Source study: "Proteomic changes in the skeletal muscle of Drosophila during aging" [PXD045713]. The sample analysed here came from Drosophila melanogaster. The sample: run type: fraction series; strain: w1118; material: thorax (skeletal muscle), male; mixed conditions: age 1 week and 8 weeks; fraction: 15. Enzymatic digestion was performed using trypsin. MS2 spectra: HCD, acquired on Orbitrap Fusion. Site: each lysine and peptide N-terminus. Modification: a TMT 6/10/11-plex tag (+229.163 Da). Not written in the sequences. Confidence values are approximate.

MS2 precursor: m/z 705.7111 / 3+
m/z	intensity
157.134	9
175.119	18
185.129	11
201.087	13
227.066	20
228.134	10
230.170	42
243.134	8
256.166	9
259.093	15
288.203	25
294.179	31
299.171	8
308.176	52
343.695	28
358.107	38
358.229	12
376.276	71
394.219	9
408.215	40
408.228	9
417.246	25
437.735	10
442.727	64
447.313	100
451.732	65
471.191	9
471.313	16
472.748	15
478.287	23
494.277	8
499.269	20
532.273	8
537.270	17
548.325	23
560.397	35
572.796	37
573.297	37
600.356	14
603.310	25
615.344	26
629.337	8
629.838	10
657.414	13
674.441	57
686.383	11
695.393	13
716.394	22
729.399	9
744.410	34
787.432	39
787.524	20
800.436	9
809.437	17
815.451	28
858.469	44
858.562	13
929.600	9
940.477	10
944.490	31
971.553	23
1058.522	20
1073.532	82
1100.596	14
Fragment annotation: y1 175.119 | y2 288.203 | y3 417.246 | y4 532.273 | y5 603.310 | y6 716.394 | y7 787.432 | y7++ 394.219 | y8 858.469 | y9 971.553 | y10 1100.596 | b2 478.287 | b3 615.344 | b3++ 308.176 | b4 686.383 | b4++ 343.695 | b5++ 408.215 | b6++ 451.732 | b8++ 572.796 | b9++ 629.337 | b3-H2O++ 299.171 | b6-H2O++ 442.727 | b7-H2O++ 499.269 | int. LAA 256.166 | cleaved tag 230.170 | b8++ 13C 573.297 | b9++ 13C 629.838
Leading candidate: FTHAESLELAAIADEIR, fairly confident, 90%
Elemental formula: C91[13C]4H152N23[15N]O30 | Calculated monoisotopic mass: 2114.1211 Da | Share of listed intensity explained: 46% | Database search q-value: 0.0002 | Observed mass: 2114.111 Da | Order taken from the database: F1-T2